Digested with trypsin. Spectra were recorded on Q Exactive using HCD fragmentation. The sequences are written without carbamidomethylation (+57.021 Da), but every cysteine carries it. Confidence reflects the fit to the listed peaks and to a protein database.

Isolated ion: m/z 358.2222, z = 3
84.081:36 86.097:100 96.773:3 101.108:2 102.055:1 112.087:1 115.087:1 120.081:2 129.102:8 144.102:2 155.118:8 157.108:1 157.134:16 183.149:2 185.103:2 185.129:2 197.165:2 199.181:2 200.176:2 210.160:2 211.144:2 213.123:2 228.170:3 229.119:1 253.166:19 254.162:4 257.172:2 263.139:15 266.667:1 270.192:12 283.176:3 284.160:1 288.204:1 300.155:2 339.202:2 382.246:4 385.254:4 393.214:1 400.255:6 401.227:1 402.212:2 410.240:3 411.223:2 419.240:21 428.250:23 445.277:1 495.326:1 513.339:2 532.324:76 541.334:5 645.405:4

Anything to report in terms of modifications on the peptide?
None.

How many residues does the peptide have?
Length: 9 residues.

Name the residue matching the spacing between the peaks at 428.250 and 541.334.
Gap: 113.084 | Match: leucine or isoleucine (L/I) | Residue mass: 113.084

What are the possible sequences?
1. KVEAIIRPF, probability 99%

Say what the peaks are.
y2 = 263.139, y3 = 419.240, y4 = 532.324, y4²⁺ = 266.667, y5 = 645.405, b2 = 228.170, b4 = 428.250, b5 = 541.334, y3-H2O = 401.227, y3-NH3 = 402.212, b2-H2O = 210.160, b2-NH3 = 211.144, b3-H2O = 339.202, b4-H2O = 410.240, b4-NH3 = 411.223, a1 = 101.108, a2 = 200.176, a4 = 400.255, a5 = 513.339, internal AI-CO = 157.134, internal AI = 185.129, internal VE = 229.119, internal RP = 254.162, internal IR = 270.192, internal VEA = 300.155, imm(K-NH3) = 84.081, imm(L/I) = 86.097, imm(E) = 102.055, imm(R-NH3) = 112.087, imm(F) = 120.081

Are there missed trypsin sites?
Yes, 1: after K1.